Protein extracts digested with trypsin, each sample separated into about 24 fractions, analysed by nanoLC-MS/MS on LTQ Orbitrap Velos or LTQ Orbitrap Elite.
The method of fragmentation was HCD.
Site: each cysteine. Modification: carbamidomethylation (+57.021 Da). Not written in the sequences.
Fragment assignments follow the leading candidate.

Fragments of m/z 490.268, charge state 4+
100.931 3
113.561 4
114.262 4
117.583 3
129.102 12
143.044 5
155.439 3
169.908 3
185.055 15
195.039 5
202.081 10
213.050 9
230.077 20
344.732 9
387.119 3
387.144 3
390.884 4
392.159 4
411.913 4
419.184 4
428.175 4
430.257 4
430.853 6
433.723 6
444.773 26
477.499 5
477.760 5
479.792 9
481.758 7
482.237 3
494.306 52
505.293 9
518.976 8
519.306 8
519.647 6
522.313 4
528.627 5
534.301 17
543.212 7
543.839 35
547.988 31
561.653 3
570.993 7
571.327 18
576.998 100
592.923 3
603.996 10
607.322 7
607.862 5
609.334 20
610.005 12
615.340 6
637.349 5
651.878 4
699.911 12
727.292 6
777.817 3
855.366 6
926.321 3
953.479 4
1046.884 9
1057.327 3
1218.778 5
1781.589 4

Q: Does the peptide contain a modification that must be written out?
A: No modification to report.

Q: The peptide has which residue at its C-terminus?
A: Residue: lysine (K).

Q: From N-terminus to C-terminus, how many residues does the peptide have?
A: Number of residues: 17.

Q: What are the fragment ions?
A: 577.00 = y15 3+, 494.31 = y8 2+, 543.84 = y9 2+, 547.99 = y14 3+, 444.77 = y7 2+, 230.08 = b2, 129.10 = y1-H2O, 699.91 = y12 2+, 202.08 = a2, 213.05 = b2-NH3, 344.73 = y5 2+, 519.31 = y13 3+ isotope, 518.98 = y13 3+, 543.21 = b5-NH3, 855.37 = b8-NH3, 727.29 = b7-NH3

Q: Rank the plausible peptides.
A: DNSSRPSQVVAETRKRK (0.99)

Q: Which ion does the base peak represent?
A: At m/z 576.998 the ion is y15 3+, which denotes the last 15 residues (SSRPSQVVAETRKRK), charge 3+.

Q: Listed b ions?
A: b2.

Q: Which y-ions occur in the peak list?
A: y5, y7, y8, y9, y12, y13, y14 and y15.